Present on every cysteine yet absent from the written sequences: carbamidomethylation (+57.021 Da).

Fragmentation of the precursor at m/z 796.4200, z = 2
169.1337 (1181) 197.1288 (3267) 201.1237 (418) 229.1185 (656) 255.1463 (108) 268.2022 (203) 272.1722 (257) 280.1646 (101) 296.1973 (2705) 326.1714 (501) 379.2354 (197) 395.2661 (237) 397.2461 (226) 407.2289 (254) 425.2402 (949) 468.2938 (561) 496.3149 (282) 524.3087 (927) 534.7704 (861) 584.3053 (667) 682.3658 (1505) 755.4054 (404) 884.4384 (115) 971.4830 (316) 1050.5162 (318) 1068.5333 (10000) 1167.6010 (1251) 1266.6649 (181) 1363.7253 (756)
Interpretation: VEPVVPSEASEPVPR (high)
Mods: none | Error: +0.1 ppm | Precursor neutral mass: 1590.825 Da
Ion assignments:
int PV-CO	169.1337
int PV	197.1288
a2+	201.1237
b2+	229.1185
y2-NH3+	255.1463
y2+	272.1722
int PVV	296.1973
b3+	326.1714
a4+	397.2461
b4-H2O+	407.2289
b4+	425.2402
y4+	468.2938
a5+	496.3149
b5+	524.3087
y10++	534.7704
y11++	584.3053
y13++	682.3658
y7+	755.4054
y9+	971.4830
y10-H2O+	1050.5162
y10+	1068.5333
y11+	1167.6010
y12+	1266.6649
y13+	1363.7253

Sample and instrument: The sample derives from Homo sapiens. Peptides were fragmented with HCD.